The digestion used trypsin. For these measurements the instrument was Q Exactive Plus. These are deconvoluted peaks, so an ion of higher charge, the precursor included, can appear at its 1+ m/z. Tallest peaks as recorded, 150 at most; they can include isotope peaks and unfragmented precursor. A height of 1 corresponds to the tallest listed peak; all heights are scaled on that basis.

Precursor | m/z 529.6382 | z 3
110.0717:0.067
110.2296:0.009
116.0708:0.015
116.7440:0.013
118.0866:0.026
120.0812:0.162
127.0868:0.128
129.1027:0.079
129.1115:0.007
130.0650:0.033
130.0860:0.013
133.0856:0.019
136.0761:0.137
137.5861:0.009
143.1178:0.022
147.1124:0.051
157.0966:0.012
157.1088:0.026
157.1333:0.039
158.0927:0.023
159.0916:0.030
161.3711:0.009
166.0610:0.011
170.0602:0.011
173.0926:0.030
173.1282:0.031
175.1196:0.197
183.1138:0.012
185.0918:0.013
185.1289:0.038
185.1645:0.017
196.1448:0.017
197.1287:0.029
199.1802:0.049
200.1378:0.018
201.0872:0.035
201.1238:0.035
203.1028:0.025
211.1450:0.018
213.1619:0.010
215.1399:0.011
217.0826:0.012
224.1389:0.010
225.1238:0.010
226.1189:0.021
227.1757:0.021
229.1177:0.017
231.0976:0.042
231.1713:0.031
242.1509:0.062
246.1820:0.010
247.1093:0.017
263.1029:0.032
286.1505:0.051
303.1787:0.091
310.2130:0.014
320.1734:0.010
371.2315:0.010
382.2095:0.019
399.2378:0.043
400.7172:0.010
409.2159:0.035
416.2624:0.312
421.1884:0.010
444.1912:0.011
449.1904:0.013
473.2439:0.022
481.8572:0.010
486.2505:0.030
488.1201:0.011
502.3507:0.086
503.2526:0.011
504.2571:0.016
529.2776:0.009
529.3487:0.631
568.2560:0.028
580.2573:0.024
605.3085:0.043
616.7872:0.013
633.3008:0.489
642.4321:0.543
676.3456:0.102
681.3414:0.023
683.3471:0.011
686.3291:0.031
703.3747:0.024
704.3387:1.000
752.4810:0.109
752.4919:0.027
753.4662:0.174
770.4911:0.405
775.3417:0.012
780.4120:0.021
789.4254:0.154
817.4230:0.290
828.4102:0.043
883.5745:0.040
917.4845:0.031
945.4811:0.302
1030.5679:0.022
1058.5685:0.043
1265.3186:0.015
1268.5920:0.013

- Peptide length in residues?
  It contains 13 residues.

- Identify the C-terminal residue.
  Arginine [R].

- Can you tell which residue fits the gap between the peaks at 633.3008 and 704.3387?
  A gap of 71.0379 fits alanine (A), residue mass 71.0371.

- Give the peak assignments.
  - 704.3387: b_6
- 642.4321: y_5
- 633.3008: b_5
- 770.4911: y_6
- 416.2624: y_3
- 945.4811: b_8
- 817.4230: b_7
- 175.1196: y_1
- 753.4662: y_6-NH3
- 789.4254: a_7
- 136.0761: imm(Y)
- 676.3456: a_6
- 303.1787: y_2
- 242.1509: LQ internal
- 286.1505: y_2-NH3
- 199.1802: LL-CO internal
- 605.3085: a_5
- 1058.5685: b_9
- 399.2378: y_3-NH3
- 883.5745: y_7
- 157.1333: AL-CO internal
- 185.1289: AL internal
- 409.2159: b_7^2
- 201.0872: EA internal
- 917.4845: a_8
- 686.3291: b_6-H2O
- 173.0926: EA-CO internal
- 486.2505: b_4-H2O
- 157.1088: y_1-H2O
- 158.0927: y_1-NH3
- 1030.5679: a_9
- 473.2439: b_8^2
- 227.1757: LL internal
- 504.2571: b_4
- 185.0918: PS internal
- 157.0966: PS-CO internal
- 217.0826: SE internal
- 320.1734: b_2
- 129.1115: a_1

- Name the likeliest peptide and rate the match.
  RYPSEALQLLLQR [confident]

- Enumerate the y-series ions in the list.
  y1, y2, y3, y5, y6 and y7.